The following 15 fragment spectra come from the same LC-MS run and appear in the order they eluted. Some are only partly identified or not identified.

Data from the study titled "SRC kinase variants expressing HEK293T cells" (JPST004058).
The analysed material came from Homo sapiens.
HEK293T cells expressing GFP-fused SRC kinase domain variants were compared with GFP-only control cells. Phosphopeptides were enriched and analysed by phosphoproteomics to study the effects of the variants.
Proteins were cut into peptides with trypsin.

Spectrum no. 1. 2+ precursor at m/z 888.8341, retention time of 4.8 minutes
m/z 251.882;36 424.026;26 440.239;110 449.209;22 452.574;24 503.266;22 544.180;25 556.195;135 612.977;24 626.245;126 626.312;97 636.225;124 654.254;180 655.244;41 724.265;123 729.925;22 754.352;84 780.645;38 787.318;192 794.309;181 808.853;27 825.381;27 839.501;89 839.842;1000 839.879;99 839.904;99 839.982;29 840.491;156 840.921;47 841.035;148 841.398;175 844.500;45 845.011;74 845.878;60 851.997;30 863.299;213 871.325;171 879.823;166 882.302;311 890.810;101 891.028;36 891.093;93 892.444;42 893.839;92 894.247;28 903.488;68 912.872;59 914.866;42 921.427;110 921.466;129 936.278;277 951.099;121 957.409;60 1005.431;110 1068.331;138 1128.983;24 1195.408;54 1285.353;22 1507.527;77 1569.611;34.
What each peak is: {"440.239": "y4", "626.245": "y11++", "654.254": "b6", "839.842": "p-H3PO4++", "841.398": "y8", "936.278": "b8"}
Assignment: HDDGTQS[Phospho]DSENAGAHR (prob. 85%); anything else (prob. 15%)
Formula: C64H98N25O33P | Matched intensity: 30% | Bonds covered: 4 of 15

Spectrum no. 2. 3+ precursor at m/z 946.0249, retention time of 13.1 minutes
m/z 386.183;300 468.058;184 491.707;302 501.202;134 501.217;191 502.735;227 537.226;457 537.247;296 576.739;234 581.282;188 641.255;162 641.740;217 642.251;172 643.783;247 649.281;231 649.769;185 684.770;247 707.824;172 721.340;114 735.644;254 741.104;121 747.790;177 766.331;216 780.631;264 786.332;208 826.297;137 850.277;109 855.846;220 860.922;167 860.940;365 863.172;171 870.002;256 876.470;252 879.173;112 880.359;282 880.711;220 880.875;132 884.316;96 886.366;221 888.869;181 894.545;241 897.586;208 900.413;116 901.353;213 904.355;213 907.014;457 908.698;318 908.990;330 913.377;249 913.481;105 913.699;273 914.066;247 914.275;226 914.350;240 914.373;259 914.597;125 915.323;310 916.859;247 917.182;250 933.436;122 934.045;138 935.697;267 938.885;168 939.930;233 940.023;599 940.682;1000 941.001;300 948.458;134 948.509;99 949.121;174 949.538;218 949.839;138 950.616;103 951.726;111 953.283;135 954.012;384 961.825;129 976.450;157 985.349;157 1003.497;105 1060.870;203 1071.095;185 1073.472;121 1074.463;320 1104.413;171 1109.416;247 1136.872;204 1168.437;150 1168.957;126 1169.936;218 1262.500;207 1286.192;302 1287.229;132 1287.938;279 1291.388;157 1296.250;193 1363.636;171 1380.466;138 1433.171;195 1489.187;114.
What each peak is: {"386.183": "b3", "491.707": "b8++", "501.202": "b4", "501.217": "y9-H3PO4++", "576.739": "b10-H2O++", "641.255": "b11-NH3++", "641.740": "y11-H3PO4++", "649.769": "b11++", "684.770": "b12-NH3++", "766.331": "b6", "884.316": "y15++", "913.377": "p-H3PO4+++", "940.023": "p-H2O+++", "985.349": "y17++", "1104.413": "y19++", "1168.437": "y20++", "1380.466": "y11"}
Assignment: NDRDQHTDSTQSANS[Phospho]S[Phospho]PDEDTEVK (prob. 70%); NDRDQHTDSTQSANSS[Phospho]PDEDT[Phospho]EVK (prob. 10%); anything else (prob. 20%)

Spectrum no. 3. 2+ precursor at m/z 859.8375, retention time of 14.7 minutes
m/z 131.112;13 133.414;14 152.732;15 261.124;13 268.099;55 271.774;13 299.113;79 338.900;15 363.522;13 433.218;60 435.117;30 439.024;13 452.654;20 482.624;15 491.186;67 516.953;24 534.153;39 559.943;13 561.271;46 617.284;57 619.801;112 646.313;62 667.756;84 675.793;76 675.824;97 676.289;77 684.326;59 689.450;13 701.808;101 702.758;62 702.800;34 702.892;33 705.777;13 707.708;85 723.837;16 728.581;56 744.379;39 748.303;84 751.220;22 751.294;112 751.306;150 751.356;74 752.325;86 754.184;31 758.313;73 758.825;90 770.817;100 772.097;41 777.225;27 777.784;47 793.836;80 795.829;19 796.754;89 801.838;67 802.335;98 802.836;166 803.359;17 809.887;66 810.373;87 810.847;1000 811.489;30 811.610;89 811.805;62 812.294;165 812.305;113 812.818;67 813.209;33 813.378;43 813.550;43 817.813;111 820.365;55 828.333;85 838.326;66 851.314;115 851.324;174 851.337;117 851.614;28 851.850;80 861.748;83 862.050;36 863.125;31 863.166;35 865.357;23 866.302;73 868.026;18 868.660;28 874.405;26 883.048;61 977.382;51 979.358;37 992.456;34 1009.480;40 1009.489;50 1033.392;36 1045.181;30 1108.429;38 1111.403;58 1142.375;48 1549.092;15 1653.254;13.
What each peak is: {"561.271": "y4", "675.793": "y10++", "676.289": "y10++ isotope", "810.847": "p-H3PO4++", "851.324": "p-NH3++", "866.302": "b7", "992.456": "y7-NH3", "1009.480": "y7"}
Assignment: NSS[Phospho]PEDRYEEQER (prob. 60%); NS[Phospho]SPEDRYEEQER (prob. 30%)

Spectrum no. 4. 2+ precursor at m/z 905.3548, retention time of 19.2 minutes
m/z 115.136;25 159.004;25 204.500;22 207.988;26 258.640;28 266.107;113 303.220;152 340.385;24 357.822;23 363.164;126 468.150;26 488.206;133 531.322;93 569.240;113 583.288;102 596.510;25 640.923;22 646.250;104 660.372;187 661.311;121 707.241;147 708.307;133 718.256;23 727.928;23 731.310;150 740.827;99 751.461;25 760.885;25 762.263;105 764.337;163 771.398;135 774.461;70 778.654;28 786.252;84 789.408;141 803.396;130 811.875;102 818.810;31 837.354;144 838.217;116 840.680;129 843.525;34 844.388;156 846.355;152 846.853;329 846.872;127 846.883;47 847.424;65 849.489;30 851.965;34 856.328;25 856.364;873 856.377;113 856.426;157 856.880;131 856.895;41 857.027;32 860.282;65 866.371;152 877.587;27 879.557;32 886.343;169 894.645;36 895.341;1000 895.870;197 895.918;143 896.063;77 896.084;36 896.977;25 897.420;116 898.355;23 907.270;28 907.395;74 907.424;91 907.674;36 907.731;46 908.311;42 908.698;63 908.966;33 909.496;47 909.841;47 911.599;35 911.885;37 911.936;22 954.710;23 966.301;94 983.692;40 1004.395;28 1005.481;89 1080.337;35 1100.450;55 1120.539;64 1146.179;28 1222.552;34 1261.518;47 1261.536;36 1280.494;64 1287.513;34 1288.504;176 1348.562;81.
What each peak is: {"303.220": "y2", "363.164": "b4", "531.322": "y4", "660.372": "y5", "707.241": "b7-H3PO4", "771.398": "y6-H2O", "789.408": "y6", "856.364": "p-H3PO4++", "1005.481": "y8", "1280.494": "b12-H3PO4", "1287.513": "y10"}
Assignment: [Gln->pyro-Glu]-QGPPC[Carbamidomethyl]S[Phospho]DSEEEVERK (prob. 99%)
Formula: C69H109N20O33PS | Matched intensity: 22% | Bonds covered: 7 of 14

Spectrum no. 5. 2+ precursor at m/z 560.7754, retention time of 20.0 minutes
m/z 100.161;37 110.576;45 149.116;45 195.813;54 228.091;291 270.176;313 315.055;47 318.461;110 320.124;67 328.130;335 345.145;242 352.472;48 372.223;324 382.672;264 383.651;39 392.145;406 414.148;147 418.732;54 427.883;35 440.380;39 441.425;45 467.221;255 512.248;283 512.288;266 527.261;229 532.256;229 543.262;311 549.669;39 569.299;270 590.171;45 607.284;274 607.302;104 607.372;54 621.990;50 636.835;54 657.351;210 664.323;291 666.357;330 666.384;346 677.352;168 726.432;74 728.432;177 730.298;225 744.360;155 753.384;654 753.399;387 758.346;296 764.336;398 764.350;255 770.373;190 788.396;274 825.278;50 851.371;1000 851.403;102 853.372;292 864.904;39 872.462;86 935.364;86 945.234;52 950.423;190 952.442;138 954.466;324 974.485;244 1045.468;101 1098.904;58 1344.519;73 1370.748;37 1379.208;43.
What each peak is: {"270.176": "b3", "372.223": "y3", "382.672": "y6++", "532.256": "y9++", "569.299": "y5-H3PO4", "666.357": "y6-H3PO4", "753.384": "y7-H3PO4", "764.336": "y6", "851.371": "y7", "950.423": "y8"}
Assignment: GLVSPQS[Phospho]PQK (prob. 99%)
Formula: C45H78N13O18P | Matched intensity: 31% | Bonds covered: 5 of 9

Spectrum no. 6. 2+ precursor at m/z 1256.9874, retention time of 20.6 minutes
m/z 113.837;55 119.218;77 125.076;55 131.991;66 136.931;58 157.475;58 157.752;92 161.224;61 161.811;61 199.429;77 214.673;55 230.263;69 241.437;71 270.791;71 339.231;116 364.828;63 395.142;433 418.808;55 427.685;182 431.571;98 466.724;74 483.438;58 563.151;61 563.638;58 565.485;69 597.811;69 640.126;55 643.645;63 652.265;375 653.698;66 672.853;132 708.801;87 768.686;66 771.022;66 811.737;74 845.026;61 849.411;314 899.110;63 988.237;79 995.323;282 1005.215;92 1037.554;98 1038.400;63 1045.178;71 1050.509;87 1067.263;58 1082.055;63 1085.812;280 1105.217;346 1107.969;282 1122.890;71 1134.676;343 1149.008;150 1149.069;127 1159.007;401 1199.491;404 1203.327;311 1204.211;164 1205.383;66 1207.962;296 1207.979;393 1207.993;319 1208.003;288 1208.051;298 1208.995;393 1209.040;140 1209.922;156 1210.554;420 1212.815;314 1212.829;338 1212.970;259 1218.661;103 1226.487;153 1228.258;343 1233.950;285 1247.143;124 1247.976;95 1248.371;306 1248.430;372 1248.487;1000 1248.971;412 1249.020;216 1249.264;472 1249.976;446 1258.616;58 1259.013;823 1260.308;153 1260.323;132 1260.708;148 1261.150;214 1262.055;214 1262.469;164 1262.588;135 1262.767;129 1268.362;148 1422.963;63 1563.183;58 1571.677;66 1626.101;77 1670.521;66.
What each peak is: {"395.142": "b3", "652.265": "b5", "849.411": "y8", "1208.003": "p-H3PO4++", "1247.976": "p-H2O++", "1248.430": "b10", "1248.487": "p-NH3++"}
Assignment: RAS[Phospho]WAS[Phospho]ENGETDAEGTQM[Oxidation]TPAK (prob. 35%); RAS[Phospho]WASENGET[Phospho]DAEGTQM[Oxidation]TPAK (prob. 20%); anything else (prob. 45%)

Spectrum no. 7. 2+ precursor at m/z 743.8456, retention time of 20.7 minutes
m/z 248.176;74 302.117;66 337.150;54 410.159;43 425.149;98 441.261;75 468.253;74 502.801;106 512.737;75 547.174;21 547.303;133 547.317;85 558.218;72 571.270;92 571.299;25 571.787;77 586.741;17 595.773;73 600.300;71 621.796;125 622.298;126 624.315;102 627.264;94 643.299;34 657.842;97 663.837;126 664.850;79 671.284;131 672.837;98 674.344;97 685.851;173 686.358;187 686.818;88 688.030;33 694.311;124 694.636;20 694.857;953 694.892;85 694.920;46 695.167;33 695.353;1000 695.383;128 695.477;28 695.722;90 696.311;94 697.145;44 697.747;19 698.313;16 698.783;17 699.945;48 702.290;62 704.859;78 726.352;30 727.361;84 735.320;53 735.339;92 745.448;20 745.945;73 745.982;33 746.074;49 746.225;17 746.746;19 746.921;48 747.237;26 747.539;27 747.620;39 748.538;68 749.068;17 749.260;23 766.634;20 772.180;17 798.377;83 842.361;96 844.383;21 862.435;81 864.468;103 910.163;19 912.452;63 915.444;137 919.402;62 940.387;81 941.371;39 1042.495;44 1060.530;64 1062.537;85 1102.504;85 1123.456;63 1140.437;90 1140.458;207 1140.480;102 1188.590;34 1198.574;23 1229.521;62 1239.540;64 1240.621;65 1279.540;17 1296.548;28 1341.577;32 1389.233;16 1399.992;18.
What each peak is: {"425.149": "b3", "547.303": "y5", "571.270": "b11-H3PO4++", "621.796": "b12-H3PO4++", "622.298": "b12-H3PO4++ isotope", "694.857": "p-H3PO4++", "696.311": "b6", "727.361": "b7-H3PO4", "735.320": "p-NH3++", "940.387": "b8", "1042.495": "b10-H3PO4", "1062.537": "y10", "1140.458": "b10", "1229.521": "y11", "1239.540": "b11"}
Assignment: RTS[Phospho]LSAEDAEVTK (prob. 70%); RTSLS[Phospho]AEDAEVTK (prob. 15%); RT[Phospho]SLSAEDAEVTK (prob. 10%)

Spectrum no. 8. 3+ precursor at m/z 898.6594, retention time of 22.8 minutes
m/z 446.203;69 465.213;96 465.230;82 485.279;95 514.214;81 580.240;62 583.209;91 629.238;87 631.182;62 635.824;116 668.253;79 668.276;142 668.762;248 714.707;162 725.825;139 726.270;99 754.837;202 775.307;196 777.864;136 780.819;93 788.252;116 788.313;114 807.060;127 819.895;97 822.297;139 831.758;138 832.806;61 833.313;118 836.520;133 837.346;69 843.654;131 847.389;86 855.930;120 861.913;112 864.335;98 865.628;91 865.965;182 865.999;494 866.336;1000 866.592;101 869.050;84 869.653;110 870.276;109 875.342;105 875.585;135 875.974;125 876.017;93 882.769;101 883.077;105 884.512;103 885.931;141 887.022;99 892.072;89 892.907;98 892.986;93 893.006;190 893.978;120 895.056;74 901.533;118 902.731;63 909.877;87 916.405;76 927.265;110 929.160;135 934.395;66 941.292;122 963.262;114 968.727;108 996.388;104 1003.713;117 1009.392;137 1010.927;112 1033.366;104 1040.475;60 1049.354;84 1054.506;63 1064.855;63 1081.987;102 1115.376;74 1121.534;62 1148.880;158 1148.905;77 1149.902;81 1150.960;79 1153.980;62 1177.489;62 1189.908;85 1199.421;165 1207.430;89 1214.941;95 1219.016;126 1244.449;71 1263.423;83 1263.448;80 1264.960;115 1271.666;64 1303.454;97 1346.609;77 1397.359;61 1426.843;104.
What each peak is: {"465.213": "y4", "514.214": "b5", "580.240": "y5", "629.238": "b6", "668.253": "y11++", "775.307": "y13++", "832.806": "y14++", "833.313": "y14++ isotope", "837.346": "y7", "865.999": "p-H3PO4+++", "866.336": "p-H3PO4+++ isotope", "892.986": "p-NH3+++", "1033.366": "y17++", "1049.354": "b18-NH3++", "1115.376": "b19++", "1189.908": "y20-H2O++", "1244.449": "b11", "1263.448": "y21++", "1303.454": "y22-NH3++"}
Assignment: APETDDS[Phospho]FSDVDC[Carbamidomethyl]HSNQEDTGC[Carbamidomethyl]K (prob. 50%); APETDDSFS[Phospho]DVDC[Carbamidomethyl]HSNQEDTGC[Carbamidomethyl]K (prob. 30%); APETDDSFSDVDC[Carbamidomethyl]HS[Phospho]NQEDTGC[Carbamidomethyl]K (prob. 10%)

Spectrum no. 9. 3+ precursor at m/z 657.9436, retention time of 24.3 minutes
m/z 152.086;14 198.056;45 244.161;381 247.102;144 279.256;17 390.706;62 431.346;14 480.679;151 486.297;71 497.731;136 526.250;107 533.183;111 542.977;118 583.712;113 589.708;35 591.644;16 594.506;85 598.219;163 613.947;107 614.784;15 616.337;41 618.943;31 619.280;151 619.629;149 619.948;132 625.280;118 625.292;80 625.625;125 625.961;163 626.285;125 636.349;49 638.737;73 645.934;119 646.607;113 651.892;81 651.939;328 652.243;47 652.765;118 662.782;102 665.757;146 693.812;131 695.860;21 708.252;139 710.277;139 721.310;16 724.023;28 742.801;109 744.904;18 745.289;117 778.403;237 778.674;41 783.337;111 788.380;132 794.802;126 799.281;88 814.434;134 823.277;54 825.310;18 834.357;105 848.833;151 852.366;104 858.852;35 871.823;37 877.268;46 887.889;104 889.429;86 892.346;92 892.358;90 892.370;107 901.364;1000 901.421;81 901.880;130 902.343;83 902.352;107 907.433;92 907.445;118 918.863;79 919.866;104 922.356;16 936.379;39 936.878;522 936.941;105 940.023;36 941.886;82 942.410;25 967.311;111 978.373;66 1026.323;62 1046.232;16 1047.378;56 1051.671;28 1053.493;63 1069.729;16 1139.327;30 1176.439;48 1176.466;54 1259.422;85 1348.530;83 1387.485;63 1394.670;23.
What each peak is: {"244.161": "y2", "480.679": "b9-H2O++", "486.297": "y4", "497.731": "y8++", "526.250": "y9++", "625.280": "y11-H3PO4++", "625.292": "b6", "651.939": "p-H2O+++", "665.757": "y11-NH3++", "693.812": "y12-H3PO4++", "742.801": "y12++", "778.403": "y6", "799.281": "b14-H2O++", "848.833": "y14-H2O++", "852.366": "y15-H3PO4++", "887.889": "y16-H3PO4++", "889.429": "y7-H2O", "892.358": "y15-H2O++", "901.364": "y15++", "907.445": "y7", "936.878": "y16++", "978.373": "b9", "1047.378": "b10-H2O", "1176.439": "b11-H2O"}
Assignment: VASETHS[Phospho]EGSEYEELPK (prob. 95%)
Formula: C80H123N20O36P | Matched intensity: 43% | Bonds covered: 10 of 16

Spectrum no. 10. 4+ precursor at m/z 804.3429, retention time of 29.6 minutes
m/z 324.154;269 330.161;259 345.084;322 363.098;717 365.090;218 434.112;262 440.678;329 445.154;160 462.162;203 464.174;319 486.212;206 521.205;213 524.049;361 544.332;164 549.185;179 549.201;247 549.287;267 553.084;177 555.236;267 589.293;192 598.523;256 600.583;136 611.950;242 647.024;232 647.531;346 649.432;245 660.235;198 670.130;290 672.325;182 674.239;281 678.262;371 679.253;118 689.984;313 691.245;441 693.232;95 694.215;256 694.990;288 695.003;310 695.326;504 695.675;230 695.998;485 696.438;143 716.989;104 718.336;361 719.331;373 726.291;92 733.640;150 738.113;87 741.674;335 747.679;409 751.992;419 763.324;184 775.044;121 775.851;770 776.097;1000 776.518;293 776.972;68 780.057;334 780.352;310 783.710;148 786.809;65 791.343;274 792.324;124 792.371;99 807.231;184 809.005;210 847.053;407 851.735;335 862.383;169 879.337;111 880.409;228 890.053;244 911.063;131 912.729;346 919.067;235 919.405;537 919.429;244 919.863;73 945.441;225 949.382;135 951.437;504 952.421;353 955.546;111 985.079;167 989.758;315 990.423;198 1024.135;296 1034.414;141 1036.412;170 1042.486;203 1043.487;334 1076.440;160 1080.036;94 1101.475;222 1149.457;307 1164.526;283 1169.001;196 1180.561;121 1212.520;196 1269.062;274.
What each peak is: {"345.084": "b3-H2O", "363.098": "b3", "462.162": "b4", "521.205": "a5", "549.201": "b5", "589.293": "y9++", "660.235": "b6-H2O", "951.437": "y24+++", "989.758": "y25+++", "1034.414": "b10-H2O", "1149.457": "b11", "1169.001": "y19++", "1212.520": "y20++", "1269.062": "y21++"}
Assignment: C[Carbamidomethyl]SDVSELSSSPPGPY[Phospho]HQEPYVC[Carbamidomethyl]KPEER (prob. 60%); C[Carbamidomethyl]SDVSELSSSPPGPYHQEPY[Phospho]VC[Carbamidomethyl]KPEER (prob. 25%); anything else (prob. 15%)

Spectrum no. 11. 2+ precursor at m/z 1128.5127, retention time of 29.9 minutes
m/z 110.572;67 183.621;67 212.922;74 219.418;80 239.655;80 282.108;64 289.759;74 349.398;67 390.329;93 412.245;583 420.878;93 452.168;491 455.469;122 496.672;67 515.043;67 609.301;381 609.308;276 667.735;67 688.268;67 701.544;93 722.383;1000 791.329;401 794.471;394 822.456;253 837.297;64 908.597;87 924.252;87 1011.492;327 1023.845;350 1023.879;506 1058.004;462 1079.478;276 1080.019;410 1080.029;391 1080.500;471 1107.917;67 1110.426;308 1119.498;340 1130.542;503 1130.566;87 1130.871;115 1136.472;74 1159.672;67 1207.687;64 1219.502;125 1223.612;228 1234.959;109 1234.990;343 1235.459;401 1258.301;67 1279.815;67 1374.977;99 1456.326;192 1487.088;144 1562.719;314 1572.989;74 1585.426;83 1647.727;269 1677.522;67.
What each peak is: {"609.301": "b5", "722.383": "b6", "791.329": "y6", "1119.498": "p-H2O++", "1219.502": "y10", "1647.727": "y14"}
Assignment: KTS[Phospho]LVIVESADNQPETC[Carbamidomethyl]ER (prob. 55%); KT[Phospho]SLVIVESADNQPETC[Carbamidomethyl]ER (prob. 30%)

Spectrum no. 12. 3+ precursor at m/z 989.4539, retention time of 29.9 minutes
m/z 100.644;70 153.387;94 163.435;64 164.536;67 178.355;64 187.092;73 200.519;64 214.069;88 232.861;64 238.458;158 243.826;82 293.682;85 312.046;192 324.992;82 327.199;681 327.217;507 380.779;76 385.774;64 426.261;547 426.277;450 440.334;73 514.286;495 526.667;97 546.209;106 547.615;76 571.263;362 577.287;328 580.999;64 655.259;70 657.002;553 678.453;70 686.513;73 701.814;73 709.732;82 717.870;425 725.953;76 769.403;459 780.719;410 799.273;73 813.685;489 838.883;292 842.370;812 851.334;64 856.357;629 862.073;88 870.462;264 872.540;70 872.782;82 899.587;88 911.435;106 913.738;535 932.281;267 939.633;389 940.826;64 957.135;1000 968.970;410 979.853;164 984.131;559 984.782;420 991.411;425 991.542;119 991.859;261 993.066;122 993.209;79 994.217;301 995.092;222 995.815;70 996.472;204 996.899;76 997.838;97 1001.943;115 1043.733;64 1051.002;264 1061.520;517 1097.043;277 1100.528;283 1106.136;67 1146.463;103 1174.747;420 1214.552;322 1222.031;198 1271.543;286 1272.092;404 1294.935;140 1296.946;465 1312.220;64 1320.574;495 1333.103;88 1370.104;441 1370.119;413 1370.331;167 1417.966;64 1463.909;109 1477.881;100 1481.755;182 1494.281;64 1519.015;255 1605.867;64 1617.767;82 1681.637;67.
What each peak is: {"327.199": "b3", "426.277": "b4", "577.287": "y5", "769.403": "b7", "856.357": "y15++", "870.462": "b8", "911.435": "b16++", "968.970": "b17++", "1061.520": "b19++", "1320.574": "y23++", "1370.119": "y24++", "1481.755": "b13"}
Assignment: NIVVDDITEQKPEPQDDGKS[Phospho]TESDVK (prob. 55%); NIVVDDITEQKPEPQDDGKST[Phospho]ESDVK (prob. 20%); NIVVDDITEQKPEPQDDGKSTES[Phospho]DVK (prob. 10%)

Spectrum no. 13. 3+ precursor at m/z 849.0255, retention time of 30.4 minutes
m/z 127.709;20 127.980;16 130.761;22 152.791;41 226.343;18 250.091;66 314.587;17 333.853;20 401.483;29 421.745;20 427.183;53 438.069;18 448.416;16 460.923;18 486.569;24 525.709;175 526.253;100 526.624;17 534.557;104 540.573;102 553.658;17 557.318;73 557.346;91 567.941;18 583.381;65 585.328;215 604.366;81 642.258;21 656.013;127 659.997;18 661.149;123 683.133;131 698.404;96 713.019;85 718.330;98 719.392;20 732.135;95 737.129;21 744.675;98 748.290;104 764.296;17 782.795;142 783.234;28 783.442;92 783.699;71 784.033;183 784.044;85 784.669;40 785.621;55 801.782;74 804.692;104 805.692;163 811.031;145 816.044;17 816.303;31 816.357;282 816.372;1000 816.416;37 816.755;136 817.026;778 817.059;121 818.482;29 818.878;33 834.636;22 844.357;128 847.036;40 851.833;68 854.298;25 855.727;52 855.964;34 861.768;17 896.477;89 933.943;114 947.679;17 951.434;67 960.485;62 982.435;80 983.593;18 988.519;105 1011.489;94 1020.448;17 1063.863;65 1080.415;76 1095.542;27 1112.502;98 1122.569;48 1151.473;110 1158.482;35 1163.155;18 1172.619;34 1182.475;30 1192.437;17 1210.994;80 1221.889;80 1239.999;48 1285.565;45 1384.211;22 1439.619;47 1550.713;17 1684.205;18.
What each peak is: {"585.328": "b5", "604.366": "y5", "698.404": "b6", "719.392": "y6", "816.357": "p-H3PO4+++", "896.477": "b8-H3PO4", "1011.489": "b9-H3PO4", "1151.473": "y18++"}
Assignment: KDIEVLS[Phospho]EDTDY[Phospho]EEDEVTKK (prob. 70%); KDIEVLSEDT[Phospho]DY[Phospho]EEDEVTKK (prob. 15%); anything else (prob. 15%)

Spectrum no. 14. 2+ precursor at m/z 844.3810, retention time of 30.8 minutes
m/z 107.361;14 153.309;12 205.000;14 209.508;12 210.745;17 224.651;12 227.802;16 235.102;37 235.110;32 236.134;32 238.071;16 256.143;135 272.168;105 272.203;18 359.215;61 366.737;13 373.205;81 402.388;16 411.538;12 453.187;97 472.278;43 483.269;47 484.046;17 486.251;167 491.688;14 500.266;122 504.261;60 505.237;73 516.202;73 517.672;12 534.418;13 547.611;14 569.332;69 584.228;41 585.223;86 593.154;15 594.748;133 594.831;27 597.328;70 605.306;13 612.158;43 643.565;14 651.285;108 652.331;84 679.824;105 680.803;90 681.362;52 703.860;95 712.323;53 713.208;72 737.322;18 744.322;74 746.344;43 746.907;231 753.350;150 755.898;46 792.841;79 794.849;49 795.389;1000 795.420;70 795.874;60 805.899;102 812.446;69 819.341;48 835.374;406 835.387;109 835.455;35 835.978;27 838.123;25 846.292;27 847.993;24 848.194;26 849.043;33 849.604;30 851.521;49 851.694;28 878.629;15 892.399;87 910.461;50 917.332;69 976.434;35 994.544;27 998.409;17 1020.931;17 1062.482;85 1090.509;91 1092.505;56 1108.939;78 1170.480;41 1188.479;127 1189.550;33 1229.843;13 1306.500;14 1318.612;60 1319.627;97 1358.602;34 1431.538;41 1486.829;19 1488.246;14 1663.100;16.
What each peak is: {"272.168": "y2", "453.187": "y3", "472.278": "a5", "486.251": "y4-H3PO4", "500.266": "b5", "569.332": "a6", "584.228": "y4", "594.748": "y9++", "597.328": "b6", "651.285": "y10++", "712.323": "y5", "744.322": "y12++", "795.389": "p-H3PO4++", "812.446": "y7-H3PO4", "835.374": "p-H2O++", "892.399": "y7-H2O", "976.434": "b9", "1090.509": "y9-H3PO4", "1170.480": "y9-H2O", "1188.479": "y9", "1318.612": "b12-H3PO4", "1358.602": "y11"}
Assignment: ISEGLPT[Phospho]PTKMT[Phospho]PR (prob. 95%)
Formula: C66H116N18O27P2S | Matched intensity: 46% | Bonds covered: 9 of 13

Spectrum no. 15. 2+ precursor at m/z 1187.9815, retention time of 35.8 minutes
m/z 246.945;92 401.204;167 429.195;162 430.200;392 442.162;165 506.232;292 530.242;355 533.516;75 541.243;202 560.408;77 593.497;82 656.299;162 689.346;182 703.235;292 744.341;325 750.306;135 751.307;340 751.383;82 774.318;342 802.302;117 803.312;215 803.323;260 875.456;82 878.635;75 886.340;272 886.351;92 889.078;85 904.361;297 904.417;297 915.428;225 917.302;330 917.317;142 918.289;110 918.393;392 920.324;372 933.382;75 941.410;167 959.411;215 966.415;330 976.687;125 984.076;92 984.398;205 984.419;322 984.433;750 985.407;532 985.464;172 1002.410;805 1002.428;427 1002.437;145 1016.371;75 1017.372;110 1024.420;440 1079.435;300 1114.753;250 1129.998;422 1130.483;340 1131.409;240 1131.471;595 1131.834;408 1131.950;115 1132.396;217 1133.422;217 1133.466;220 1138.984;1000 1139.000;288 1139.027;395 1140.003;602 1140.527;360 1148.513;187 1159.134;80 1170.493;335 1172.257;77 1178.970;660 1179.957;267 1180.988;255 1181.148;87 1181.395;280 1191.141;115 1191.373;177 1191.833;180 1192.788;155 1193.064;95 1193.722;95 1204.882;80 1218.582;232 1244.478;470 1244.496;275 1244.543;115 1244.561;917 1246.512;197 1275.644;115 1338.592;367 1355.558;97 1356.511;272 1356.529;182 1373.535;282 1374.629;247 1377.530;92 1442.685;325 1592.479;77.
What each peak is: {"401.204": "a4", "429.195": "b4", "506.232": "y4", "750.306": "y6", "802.302": "b7", "917.302": "y7", "918.393": "y8-H3PO4", "984.419": "b9-H2O", "1002.428": "b9", "1016.371": "y8", "1079.435": "y18-NH3++", "1131.409": "y9", "1131.471": "b10", "1138.984": "p-H3PO4++", "1178.970": "p-H2O++", "1244.478": "y10", "1244.561": "b11", "1356.511": "y11-NH3", "1373.535": "y11", "1374.629": "y12-H3PO4"}
Assignment: AEEVEDETVELDVS[Phospho]DEEMAR (prob. 99%)
Formula: C92H148N23O46PS | Matched intensity: 29% | Bonds covered: 9 of 19